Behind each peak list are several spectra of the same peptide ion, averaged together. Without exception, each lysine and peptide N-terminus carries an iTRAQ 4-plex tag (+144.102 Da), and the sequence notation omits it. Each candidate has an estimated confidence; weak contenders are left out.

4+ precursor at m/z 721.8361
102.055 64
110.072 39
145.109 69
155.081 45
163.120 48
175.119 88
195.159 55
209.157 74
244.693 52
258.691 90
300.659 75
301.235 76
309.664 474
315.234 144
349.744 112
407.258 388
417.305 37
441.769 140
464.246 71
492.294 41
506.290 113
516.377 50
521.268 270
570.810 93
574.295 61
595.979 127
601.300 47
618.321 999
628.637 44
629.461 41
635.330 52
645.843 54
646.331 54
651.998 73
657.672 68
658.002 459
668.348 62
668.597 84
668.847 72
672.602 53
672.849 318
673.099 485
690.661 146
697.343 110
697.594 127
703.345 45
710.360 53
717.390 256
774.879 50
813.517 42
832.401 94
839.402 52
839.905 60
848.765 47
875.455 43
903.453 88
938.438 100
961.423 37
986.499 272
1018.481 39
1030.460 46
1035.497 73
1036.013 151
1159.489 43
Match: KVLS[Phospho]DS[Phospho]EEEEKDADVPGTSTR
Conf.: 99%
Bond coverage: 14 of 20
Organism: Mus musculus
Peaks accounted for: 102.06 E immonium | 145.11 whole tag | 155.08 internal PG | 175.12 y1 | 209.16 b1++ | 258.69 b2++ | 300.66 y6-H2O++ | 309.66 y6++ | 315.23 b3++ | 349.74 b4-H3PO4++ | 407.26 b5-H3PO4++ | 417.31 b1 | 464.25 y4 | 516.38 b2 | 521.27 y5 | 574.30 internal KDAD | 601.30 y6-NH3 | 618.32 y6 | 629.46 b3 | 645.84 y11++ | 697.34 prec-H3PO4++++ | 697.59 prec-H3PO4++++ isotope | 710.36 y12++ | 717.39 y7 | 774.88 y13++ | 839.40 y14++ | 839.91 y14++ isotope | 903.45 y9 | 938.44 y16-H3PO4++ | 1018.48 y10

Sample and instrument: The sample analysed here came from Mus musculus. The fragments were produced by HCD.